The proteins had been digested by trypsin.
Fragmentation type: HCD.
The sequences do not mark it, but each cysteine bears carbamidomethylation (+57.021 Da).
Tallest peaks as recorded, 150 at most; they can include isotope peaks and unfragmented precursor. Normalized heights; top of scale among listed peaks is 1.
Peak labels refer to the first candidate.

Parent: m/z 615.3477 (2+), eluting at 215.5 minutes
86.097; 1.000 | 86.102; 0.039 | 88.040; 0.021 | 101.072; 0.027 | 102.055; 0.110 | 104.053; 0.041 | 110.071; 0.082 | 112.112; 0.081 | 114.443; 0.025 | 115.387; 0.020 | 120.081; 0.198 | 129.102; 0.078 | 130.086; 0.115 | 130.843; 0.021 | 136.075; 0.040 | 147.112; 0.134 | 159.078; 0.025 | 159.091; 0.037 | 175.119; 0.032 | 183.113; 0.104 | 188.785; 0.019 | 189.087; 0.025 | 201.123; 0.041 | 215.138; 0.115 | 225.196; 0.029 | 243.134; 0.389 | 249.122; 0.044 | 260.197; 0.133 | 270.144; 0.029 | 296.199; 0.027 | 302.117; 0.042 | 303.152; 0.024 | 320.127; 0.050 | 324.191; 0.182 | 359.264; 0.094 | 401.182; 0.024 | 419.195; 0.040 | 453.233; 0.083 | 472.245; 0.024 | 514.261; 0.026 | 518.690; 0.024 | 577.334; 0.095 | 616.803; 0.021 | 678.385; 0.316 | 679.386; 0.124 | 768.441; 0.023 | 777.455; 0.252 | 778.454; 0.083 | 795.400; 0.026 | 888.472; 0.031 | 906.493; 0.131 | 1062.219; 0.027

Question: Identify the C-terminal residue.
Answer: Lysine, K.

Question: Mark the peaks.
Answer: 147.112: y1 +K, 260.197: y2 +L, 359.264: y3 +V, 577.334: y5 +SM, 678.385: y6 +T, 777.455: y7 +V, 906.493: y8 +E, 324.191: b3 +[-17.0265]-QVL, 453.233: b4 +E, 129.102: y1-H2O, 130.086: y1-NH3, 183.113: a2, 296.199: a3, 189.087: internal TS, 201.123: internal VT, 215.138: internal LE-CO, 243.134: internal LE, 302.117: internal TSM-H2O, 320.127: internal TSM, 419.195: internal VTSM, 86.097: imm(L/I), 101.072: imm(Q), 102.055: imm(E), 104.053: imm(M), 679.386: y6 isotope, 778.454: y7 isotope

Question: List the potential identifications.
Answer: [-17.0265]-QVLEVTSMVLK (highly likely, 90%)

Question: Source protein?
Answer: Unconventional myosin-Ia (MYO1A, Q9UBC5), residues 263 to 273.

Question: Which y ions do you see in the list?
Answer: y1, y2, y3, y5, y6, y7 and y8.

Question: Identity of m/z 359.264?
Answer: At m/z 359.264 the ion is y3, which denotes the last 3 residues (VLK), charge 1+.